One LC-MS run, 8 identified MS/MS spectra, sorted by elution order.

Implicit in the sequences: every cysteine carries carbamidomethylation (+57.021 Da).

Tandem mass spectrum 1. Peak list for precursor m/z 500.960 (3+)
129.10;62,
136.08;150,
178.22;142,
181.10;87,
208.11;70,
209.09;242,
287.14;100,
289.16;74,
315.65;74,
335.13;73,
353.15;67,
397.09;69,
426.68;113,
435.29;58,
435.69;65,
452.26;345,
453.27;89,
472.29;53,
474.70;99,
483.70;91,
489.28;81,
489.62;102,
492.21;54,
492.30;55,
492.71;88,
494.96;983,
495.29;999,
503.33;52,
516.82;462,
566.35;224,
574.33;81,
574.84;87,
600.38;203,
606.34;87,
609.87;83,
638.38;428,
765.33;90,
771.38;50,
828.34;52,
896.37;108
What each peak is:
- 495.29: precursor-18^3+i
- 494.96: precursor-18^3
- 516.82: y8^2
- 638.38: y11^2
- 209.09: b2-17
- 566.35: y9^2
- 600.38: y5
- 136.08: imm. Y
- 609.87: y10^2
- 208.11: b2-18
- 353.15: b4-17
- 129.10: y1-18
- 435.29: y7^2
- 503.33: y4
- 771.38: b7-17
Interpretation: QPGSVYRLPSLRK (99%)
Observed mass: 1499.858 Da

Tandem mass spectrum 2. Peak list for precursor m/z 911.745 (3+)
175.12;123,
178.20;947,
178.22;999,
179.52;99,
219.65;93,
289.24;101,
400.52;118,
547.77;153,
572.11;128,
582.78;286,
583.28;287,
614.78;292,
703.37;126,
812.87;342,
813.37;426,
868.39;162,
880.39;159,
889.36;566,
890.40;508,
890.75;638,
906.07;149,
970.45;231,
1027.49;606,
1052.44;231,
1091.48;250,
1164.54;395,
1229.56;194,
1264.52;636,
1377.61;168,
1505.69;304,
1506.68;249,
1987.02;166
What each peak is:
- 1264.52: b10
- 1027.49: y9-64
- 889.36: b7
- 813.37: b13-17^2
- 1164.54: y10-64
- 812.87: b13-18^2
- 1505.69: b12
- 614.78: y10^2
- 583.28: y10-64^2+i
- 582.78: y10-64^2
- 1091.48: y9
- 1052.44: b8
- 1377.61: b11
- 906.07: precursor-17^3
- 175.12: y1
Interpretation: CSLRPCDYPDIKHGGLYYESM[+15.9949]R (90%)
Observed mass: 2732.213 Da

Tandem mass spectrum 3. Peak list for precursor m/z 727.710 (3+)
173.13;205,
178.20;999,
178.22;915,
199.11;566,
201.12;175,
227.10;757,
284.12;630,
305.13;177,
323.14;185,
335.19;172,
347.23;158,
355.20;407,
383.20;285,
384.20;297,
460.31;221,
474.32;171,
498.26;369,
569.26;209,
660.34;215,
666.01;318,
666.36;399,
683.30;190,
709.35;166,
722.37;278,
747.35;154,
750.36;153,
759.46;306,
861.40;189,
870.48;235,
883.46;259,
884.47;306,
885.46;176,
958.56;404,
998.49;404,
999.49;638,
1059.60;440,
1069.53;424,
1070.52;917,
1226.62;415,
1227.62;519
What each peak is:
- 1059.60: y10
- 958.56: y9
- 666.01: y18^3
- 759.46: y7
- 870.48: y8-17
- 460.31: y4
- 861.40: b16^2
- 323.14: b3
- 305.13: b3-18
- 347.23: y3
- 747.35: b14^2
Interpretation: NAHGEEKENLTAQALDLSLK (90%)
Observed mass: 2180.108 Da

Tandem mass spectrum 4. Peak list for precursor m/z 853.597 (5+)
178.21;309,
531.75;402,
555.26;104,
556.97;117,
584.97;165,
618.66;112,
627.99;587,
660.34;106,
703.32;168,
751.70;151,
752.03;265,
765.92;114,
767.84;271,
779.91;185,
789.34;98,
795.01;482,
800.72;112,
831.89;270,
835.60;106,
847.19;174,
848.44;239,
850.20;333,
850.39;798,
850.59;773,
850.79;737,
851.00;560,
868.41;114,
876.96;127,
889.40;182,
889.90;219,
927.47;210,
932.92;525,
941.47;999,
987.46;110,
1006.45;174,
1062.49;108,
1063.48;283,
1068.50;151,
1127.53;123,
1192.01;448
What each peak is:
- 941.47: b15^2
- 850.39: precursor-17^5+i
- 850.59: precursor-17^5+2i
- 850.79: precursor-17^5+3i
- 627.99: b15^3
- 932.92: y15^2
- 795.01: y19^3
- 1192.01: y19^2
- 531.75: y8^2
- 850.20: precursor-17^5
- 1063.48: y17^2
- 767.84: y12^2
- 831.89: y13^2
- 752.03: b18^3+i
- 848.44: b13^2
- 889.90: y14^2+i
- 779.91: b12^2
- 889.40: y14^2
- 1006.45: y16^2
- 703.32: y11^2
- 584.97: b14^3
- 751.70: b18^3
- 876.96: b14^2
- 800.72: b19^3
- 1062.49: y8
- 660.34: b16^3
Interpretation: YRYAYLLRPSQFHGEPCNFSDKEVEDCVTNRPCR (90%)
Organism: Macaca mulatta
Observed mass: 4262.949 Da

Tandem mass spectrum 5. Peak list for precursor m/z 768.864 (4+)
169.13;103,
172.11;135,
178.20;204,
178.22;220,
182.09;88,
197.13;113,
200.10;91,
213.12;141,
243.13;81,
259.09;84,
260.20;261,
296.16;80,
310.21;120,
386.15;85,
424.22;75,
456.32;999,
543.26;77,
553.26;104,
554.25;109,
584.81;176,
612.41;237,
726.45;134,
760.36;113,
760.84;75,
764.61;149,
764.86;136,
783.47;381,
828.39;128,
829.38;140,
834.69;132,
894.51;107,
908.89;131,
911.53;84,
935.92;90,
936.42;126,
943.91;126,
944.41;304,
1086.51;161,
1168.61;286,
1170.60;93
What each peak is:
- 456.32: y4
- 783.47: y8
- 944.41: b16-17^2
- 1168.61: y11
- 260.20: y2
- 612.41: y6
- 584.81: y11^2
- 1086.51: b9-17
- 764.61: precursor-17^4
- 764.86: precursor-17^4+i
- 172.11: a2
- 726.45: y7
- 908.89: b15-17^2
- 828.39: b7-18
- 943.91: b16-18^2
- 936.42: y17^2+i
- 310.21: internal PVL
- 760.36: y14-17^2
- 197.13: internal VP
- 894.51: y9-17
- 553.26: b5-18
- 169.13: internal VP-28
- 200.10: b2
- 935.92: y17^2
- 182.09: b2-18
- 386.15: internal PCQ
- 911.53: y9
- 259.09: internal EE
- 243.13: internal LE
- 296.16: b3-17
- 543.26: b9-18^2
- 424.22: b4-18
Interpretation: QALEEFQKEVSSCHCAPCQGNGVPVLK (90%)
Observed mass: 3071.427 Da

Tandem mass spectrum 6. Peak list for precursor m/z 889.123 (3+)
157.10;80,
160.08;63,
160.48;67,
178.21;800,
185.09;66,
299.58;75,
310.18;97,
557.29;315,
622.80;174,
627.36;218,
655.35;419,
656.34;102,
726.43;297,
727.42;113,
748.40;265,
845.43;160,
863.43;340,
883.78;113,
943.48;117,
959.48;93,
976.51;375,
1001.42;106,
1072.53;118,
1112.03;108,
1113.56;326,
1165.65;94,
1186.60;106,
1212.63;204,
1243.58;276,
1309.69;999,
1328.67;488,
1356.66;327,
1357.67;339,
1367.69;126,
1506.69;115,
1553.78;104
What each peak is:
- 1309.69: y11
- 1328.67: a13
- 655.35: y11^2
- 976.51: y8
- 863.43: y7
- 1357.67: b13+i
- 1356.66: b13
- 1113.56: y9
- 557.29: y9^2
- 726.43: b7
- 1243.58: b12
- 748.40: y6
- 627.36: b6
- 1212.63: y10
- 845.43: b16^2
- 1072.53: b10
- 943.48: b9
- 959.48: b18^2
- 157.10: internal VG
Interpretation: GSRNIVVGCENGLPVHLDESIFRP (90%)
Observed mass: 2664.347 Da

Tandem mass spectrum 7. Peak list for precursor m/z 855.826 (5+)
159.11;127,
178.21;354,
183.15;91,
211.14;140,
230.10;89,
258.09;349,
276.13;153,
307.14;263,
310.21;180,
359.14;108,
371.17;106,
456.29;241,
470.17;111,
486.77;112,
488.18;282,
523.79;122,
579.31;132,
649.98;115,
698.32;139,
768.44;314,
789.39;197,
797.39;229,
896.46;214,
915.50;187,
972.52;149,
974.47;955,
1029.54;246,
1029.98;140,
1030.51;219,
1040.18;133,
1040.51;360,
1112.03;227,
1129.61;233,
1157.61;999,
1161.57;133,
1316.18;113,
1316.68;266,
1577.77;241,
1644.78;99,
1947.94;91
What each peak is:
- 1157.61: b11
- 974.47: y16^2
- 1040.51: y26^3+i
- 258.09: internal PC
- 768.44: b7
- 488.18: internal PCTE
- 1316.68: y22^2+i
- 307.14: y2
- 1029.54: b10
- 456.29: b4
- 1577.77: y13
- 1129.61: a11
- 1112.03: y18^2
- 789.39: y13^2
- 915.50: b8
- 310.21: internal PLV
- 276.13: internal QF
- 972.52: b9
- 1029.98: y17-17^2
- 211.14: internal PL
- 698.32: internal PCTEPL
- 1040.18: y26^3
- 1161.57: y19^2
- 579.31: b11^2
- 159.11: a2
- 649.98: y16^3
- 1316.18: y22^2
- 486.77: b9^2
- 359.14: internal PCT
- 371.17: internal PCI
- 1644.78: b15
- 183.15: internal PL-28
- 1947.94: y16
- 230.10: internal PC-28
Interpretation: SVLRPSQFGGQPCTEPLVVFQPCIPSKLCKIEEADCK (90%)
Observed mass: 4274.094 Da

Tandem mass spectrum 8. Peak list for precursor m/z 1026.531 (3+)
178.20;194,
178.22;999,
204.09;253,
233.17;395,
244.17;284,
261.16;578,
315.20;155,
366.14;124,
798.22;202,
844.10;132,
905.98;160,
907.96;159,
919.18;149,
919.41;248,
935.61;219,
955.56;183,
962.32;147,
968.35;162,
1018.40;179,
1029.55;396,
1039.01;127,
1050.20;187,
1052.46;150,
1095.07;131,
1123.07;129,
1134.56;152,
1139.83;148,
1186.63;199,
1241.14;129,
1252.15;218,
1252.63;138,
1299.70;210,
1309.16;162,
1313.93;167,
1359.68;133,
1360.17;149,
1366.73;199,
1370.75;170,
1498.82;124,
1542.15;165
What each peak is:
- 261.16: b2
- 1029.55: y20^2
- 233.17: a2
- 244.17: y2
- 1252.15: y24^2
- 1299.70: y13
- 1186.63: y12
- 955.56: y10
- 1370.75: y14
- 1309.16: y25^2
- 315.20: y3
- 1359.68: y26^2
- 1095.07: y21^2
- 1498.82: y15
Interpretation: LFVTNGEQMPFSEVKALCAGLQATVAAPK (90%)
Observed mass: 3076.571 Da

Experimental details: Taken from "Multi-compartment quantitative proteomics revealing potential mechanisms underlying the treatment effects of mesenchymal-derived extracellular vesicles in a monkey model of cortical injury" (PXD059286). Derived from Macaca mulatta. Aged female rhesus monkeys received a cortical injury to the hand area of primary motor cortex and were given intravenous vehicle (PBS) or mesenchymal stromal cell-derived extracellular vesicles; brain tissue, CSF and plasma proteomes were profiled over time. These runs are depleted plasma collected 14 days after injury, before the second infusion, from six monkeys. The sample: material: depleted plasma; health: cortical injury of primary motor cortex; time: 14 days after injury (before second infusion). Enzyme used for proteolysis: trypsin. Acquired on Orbitrap Fusion Lumos with HCD.